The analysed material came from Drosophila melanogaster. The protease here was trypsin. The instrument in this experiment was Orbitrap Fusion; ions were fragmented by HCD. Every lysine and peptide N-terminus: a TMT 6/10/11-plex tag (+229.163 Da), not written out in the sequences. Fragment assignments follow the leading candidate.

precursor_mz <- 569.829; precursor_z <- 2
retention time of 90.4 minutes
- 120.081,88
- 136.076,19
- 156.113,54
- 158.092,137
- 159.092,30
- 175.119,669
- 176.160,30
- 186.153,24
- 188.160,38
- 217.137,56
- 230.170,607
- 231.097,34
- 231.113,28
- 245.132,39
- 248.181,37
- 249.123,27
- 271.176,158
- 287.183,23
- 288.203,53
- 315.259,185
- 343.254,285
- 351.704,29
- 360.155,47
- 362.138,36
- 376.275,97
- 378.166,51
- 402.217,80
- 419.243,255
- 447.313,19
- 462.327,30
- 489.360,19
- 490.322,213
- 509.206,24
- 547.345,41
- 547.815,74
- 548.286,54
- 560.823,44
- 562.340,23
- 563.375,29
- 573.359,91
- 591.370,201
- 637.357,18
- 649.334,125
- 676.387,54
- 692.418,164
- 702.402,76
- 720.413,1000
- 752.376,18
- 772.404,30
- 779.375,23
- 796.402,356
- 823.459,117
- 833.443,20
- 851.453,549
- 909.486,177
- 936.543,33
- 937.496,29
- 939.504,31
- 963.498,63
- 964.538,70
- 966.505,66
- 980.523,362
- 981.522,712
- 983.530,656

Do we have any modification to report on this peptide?
No, there is none to report.

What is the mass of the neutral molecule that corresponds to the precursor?
The calculation (m/z − 1.00728) × 2 returns 1137.643 Da.

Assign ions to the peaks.
175.119 y(1), 288.203 y(2), 419.243 y(3), 548.286 y(4), 649.334 y(5), 796.402 y(6), 343.254 b(1), 490.322 b(2), 591.370 b(3), 720.413 b(4), 851.453 b(5), 964.538 b(6), 158.092 y(1)-NH3, 271.176 y(2)-NH3, 402.217 y(3)-NH3, 779.375 y(6)-NH3, 573.359 b(3)-H2O, 702.402 b(4)-H2O, 833.443 b(5)-H2O, 315.259 a(1), 462.327 a(2), 563.375 a(3), 692.418 a(4), 823.459 a(5), 936.543 a(6), 560.823 prec-H2O 2+, 217.137 internal ML-CO, 231.097 internal TE, 231.113 internal FT-H2O, 245.132 internal ML, 249.123 internal FT, 360.155 internal FTE-H2O, 362.138 internal TEM, 378.166 internal FTE, 509.206 internal FTEM, 120.081 immonium F, 230.170 tag ion

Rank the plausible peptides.
LFTEMLR
Confidence: 99%

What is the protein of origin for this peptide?
Uncharacterized protein, isoform D (CG14308, Q9VE69), residues 441 to 447; it is shared, with other genes numbering 1.

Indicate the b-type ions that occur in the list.
b1, b2, b3, b4, b5 and b6.

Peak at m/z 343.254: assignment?
m/z 343.254 is labelled b(1), which refers to the first residue (L), charge 1+.